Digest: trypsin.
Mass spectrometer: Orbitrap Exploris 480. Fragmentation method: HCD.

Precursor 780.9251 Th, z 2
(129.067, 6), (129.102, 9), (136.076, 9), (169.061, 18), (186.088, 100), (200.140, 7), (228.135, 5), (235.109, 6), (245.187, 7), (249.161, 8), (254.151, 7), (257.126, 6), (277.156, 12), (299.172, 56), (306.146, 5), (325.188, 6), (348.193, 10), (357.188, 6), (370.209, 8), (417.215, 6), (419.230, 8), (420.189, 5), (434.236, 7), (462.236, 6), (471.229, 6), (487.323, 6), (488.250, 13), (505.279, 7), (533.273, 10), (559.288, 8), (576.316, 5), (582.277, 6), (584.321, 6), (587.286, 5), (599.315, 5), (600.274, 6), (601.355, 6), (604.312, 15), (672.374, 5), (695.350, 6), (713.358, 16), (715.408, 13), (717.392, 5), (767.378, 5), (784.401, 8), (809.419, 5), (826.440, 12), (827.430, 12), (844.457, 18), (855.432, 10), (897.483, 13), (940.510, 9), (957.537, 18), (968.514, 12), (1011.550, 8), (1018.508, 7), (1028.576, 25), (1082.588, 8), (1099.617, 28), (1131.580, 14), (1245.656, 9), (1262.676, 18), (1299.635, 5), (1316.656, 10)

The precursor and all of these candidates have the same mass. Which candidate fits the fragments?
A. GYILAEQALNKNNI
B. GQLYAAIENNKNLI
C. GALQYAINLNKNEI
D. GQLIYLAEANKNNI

Answer: B
b and y ions matched: 1 for A, 15 for B, 8 for C and 3 for D.

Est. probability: 0.99
Assignments: 136.076 immonium Y | 169.061 b(2)-NH3 | 186.088 b(2) | 200.140 int(NL-CO) | 228.135 int(NL) | 235.109 int(YA) | 245.187 y(2) | 249.161 int(LY-CO) | 277.156 int(LY) | 299.172 b(3) | 306.146 int(YAA) | 348.193 int(LYA) | 357.188 int(NNK) | 419.230 int(LYAA) | 462.236 b(4) | 471.229 int(NNKN) | 487.323 y(4) | 505.279 a(5) | 533.273 b(5) | 576.316 a(6) | 587.286 b(6)-NH3 | 604.312 b(6) | 715.408 y(6) | 717.392 b(7) | 826.440 y(7)-H2O | 827.430 y(7)-NH3 | 844.457 y(7) | 940.510 y(8)-NH3 | 957.537 y(8) | 1011.550 y(9)-NH3 | 1028.576 y(9) | 1082.588 y(10)-NH3 | 1099.617 y(10) | 1245.656 y(11)-NH3 | 1262.676 y(11) | 1299.635 b(12)-NH3 | 1316.656 b(12)